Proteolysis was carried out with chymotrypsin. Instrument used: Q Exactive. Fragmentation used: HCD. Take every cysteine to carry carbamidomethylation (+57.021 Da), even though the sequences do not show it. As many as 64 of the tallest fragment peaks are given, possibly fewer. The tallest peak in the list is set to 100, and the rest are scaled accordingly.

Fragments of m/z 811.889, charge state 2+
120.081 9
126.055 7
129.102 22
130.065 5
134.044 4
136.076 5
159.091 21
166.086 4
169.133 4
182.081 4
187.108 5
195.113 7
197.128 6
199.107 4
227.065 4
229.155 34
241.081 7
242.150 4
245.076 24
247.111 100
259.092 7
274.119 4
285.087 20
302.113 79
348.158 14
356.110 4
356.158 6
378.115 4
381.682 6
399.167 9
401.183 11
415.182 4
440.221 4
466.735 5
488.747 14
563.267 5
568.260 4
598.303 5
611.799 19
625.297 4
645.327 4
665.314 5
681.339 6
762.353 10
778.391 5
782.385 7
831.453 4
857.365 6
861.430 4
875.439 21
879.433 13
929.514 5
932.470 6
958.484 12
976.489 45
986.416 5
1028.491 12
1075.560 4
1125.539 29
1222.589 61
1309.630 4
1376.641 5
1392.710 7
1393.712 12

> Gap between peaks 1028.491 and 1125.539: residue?
That is a gap of 97.048, so it matches proline (P) (residue mass 97.053).

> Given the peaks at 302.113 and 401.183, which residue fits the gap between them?
A difference of 99.070 is observed; it matches valine (V), residue mass 99.068.

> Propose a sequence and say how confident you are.
1. WDVPPPGFEHITPM 0.99

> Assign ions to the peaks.
- y2, 247.111
- b2, 302.113
- y11, 1222.589
- y10, 1125.539
- imm W, 159.091
- y11²⁺, 611.799
- y3, 348.158
- y9, 1028.491
- b3, 401.183
- imm F, 120.081
- int. PP, 195.113
- int. VP, 197.128
- int. PGFEHI, 681.339
- y10²⁺, 563.267
- y5, 598.303
- int. PPPGFE, 625.297
- a2, 274.119
- int. TP, 199.107
- int. VP-CO, 169.133

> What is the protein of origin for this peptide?
Splicing factor U2AF 65 kDa subunit (U2AF2, P26368), residues 92 to 105.

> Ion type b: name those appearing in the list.
b2 and b3.